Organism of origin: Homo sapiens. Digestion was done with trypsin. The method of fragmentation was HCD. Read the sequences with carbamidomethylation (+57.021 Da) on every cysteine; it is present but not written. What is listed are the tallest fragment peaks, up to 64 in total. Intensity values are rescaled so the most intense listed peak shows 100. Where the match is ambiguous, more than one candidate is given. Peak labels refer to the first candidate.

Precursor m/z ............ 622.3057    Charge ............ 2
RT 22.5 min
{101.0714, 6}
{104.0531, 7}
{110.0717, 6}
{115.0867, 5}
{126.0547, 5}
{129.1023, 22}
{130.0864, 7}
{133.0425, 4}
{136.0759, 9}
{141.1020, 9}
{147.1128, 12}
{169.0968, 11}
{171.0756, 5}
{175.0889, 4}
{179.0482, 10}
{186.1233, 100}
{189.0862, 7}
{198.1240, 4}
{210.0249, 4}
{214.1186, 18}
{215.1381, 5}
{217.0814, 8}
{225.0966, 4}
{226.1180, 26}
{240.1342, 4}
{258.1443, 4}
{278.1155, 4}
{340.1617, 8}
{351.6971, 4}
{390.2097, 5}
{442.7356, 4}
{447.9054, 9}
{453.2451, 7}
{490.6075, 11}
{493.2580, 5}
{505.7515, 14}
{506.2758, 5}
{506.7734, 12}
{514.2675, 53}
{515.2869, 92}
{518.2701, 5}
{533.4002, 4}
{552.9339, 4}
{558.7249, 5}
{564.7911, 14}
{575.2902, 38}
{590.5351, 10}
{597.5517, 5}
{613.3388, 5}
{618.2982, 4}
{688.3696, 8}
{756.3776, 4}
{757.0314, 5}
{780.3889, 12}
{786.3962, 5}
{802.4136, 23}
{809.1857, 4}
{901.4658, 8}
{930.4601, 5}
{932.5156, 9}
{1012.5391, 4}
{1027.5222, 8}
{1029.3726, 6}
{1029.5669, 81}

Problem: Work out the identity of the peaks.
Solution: 390.2097 = y4, 518.2701 = y6, 575.2902 = y7, 688.3696 = y8, 802.4136 = y9, 930.4601 = y10, 1027.5222 = y11, 514.2675 = y11 2+, 217.0814 = b2, 505.7515 = y11-NH3 2+, 189.0862 = a2, 340.1617 = int(PQN), 453.2451 = int(PQNL), 101.0714 = imm Q

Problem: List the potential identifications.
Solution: SEPQNLGGAAGRS (confidence 99%)

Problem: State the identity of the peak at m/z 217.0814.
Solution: m/z 217.0814, ion b2, the first 2 residues (SE), charge 1+.

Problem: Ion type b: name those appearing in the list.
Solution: b2.

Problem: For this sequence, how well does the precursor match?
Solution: The error is +1.3 ppm relative to the theoretical m/z of 622.3049.

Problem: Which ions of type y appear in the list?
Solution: y4, y6, y7, y8, y9, y10 and y11.